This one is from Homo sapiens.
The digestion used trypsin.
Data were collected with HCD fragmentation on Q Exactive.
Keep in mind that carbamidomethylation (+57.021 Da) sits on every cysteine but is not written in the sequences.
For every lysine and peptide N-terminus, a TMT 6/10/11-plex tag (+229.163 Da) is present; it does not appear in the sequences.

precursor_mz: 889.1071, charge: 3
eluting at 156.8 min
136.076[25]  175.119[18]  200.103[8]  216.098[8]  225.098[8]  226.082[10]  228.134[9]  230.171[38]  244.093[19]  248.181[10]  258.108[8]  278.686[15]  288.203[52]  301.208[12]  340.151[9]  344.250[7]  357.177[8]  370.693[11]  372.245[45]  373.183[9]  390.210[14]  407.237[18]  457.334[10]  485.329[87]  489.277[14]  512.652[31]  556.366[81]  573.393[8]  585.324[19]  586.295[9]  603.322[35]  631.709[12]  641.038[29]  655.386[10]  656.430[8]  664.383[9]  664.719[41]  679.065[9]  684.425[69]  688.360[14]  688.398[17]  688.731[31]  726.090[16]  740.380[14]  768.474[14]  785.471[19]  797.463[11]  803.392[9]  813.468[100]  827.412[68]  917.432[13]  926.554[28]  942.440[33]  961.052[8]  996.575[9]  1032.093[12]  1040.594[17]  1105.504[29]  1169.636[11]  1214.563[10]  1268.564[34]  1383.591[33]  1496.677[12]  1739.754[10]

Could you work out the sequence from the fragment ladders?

The neutral mass is 2664.299 Da for the 3+ precursor at m/z 889.1071.

y-ion ladder, read starting at the C-terminus, from H2O plus a proton (19.018):
y1 175.119: +156.101 = R
y3 390.210: +215.091 = a gap (could be N + T, or Q + S, in either order)
y4 489.277: +99.067 = V
y5 603.322: +114.045 = N
y6 740.380: +137.058 = H
y7 827.412: +87.032 = S
y8 942.440: +115.028 = D
y9 1105.504: +163.064 = Y
y10 1268.564: +163.060 = Y
y11 1383.591: +115.027 = D
y12 1496.677: +113.086 = L/I
y14 1739.754: +243.077 = a gap (could be D + Q, or E + N, in either order)
Last y ion to MH+: 925.55 = an unassigned stretch

From a start of one proton (1.007), the b ions read from the N-terminal end:
b1 301.208: +300.201 = A with the terminal +229.16
b2 372.245: +71.037 = A
b3 485.329: +113.084 = L/I
b4 556.366: +71.037 = A
b5 684.425: +128.059 = Q
b6 813.468: +129.043 = E
b7 926.554: +113.086 = L/I
b8 1040.594: +114.040 = N
b9 1169.636: +129.042 = E

So far the sequence reads AALAQELNELDYYDSHNV[gap 215.091]R, with masses in place of the unread parts. Each L may be isoleucine.

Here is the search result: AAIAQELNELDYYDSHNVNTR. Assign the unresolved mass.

The gap of 215.091 is NT, calculated 215.091.
Calculated mass 2664.298 Da; observed 2664.299 Da.

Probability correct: 0.99
Fragment ions:
813.47: b(6)
485.33: b(3)
556.37: b(4)
684.43: b(5)
827.41: y(7)
372.25: b(2)
230.17: cleaved tag
603.32: y(5)
1268.56: y(10)
942.44: y(8)
1383.59: y(11)
1105.50: y(9)
926.55: b(7)
136.08: Y immonium
244.09: int. NE
785.47: a(6)
175.12: y(1)
1040.59: b(8)
489.28: y(4)
740.38: y(6)
390.21: y(3)
1496.68: y(12)
301.21: b(1)
1169.64: b(9)
370.69: y(6)++
1739.75: y(14)
226.08: int. NE-H2O
457.33: a(3)
228.13: int. LN
586.30: y(5)-NH3
373.18: y(3)-NH3
216.10: int. NT
200.10: int. AQ
258.11: int. QE
225.10: int. SH
357.18: int. ELN
656.43: a(5)
344.25: a(2)